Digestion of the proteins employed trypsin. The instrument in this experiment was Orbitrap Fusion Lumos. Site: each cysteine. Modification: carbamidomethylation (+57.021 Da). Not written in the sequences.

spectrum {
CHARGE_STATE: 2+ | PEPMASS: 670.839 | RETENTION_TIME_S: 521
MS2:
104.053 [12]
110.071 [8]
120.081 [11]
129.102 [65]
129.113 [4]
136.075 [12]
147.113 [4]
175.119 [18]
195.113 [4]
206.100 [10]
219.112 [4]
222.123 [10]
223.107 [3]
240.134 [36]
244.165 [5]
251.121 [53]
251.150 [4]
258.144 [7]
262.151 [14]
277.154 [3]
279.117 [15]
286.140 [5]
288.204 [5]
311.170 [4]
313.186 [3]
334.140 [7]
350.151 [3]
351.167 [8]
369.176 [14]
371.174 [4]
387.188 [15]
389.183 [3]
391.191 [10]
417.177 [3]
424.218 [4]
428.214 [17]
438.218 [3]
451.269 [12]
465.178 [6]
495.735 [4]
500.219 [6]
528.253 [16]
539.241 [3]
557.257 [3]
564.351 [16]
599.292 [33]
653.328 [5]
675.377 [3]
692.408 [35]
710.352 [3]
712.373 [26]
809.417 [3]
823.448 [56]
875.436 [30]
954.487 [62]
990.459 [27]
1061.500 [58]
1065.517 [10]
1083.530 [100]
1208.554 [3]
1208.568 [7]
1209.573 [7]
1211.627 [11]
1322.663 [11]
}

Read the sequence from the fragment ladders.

For precursor m/z 670.839 and charge 2+: neutral mass 1339.663 Da.

y ions: C-terminus first, starting mass water plus a proton (19.018):
y1 175.119: +156.101 = R
y2 288.204: +113.085 = L/I
y3 451.269: +163.065 = Y
y4 564.351: +113.082 = L/I
y5 692.408: +128.057 = Q
y6 823.448: +131.040 = M
y7 954.487: +131.039 = M
y8 1083.530: +129.043 = E
y9 1211.627: +128.097 = K
From: last y ion; to: whole peptide (MH+); difference: 129.04 = E

For the b series, read from the N-terminus and start from a proton (1.007):
b2 258.144: +257.137 = maybe E + K, or R + T; order not shown
b3 387.188: +129.044 = E

Calculated mass 1339.663 Da; matched peptide EKEMMQLYIR. Note that the steps do not separate L from I.

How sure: 0.99
Peak labels: {"immonium M": 104.053, "immonium R": 129.113, "immonium Y": 136.075, "y(1)": 175.119, "b(2)-H2O": 240.134, "b(2)": 258.144, "int. LY": 277.154, "y(2)": 288.204, "b(3)-H2O": 369.176, "int. KEM-H2O": 371.174, "b(3)": 387.188, "int. KEM": 389.183, "y(3)": 451.269, "b(4)-H2O": 500.219, "y(4)": 564.351, "y(5)-NH3": 675.377, "y(5)": 692.408, "y(6)": 823.448, "y(7)": 954.487, "y(8)-H2O": 1065.517, "y(8)": 1083.530, "y(9)": 1211.627}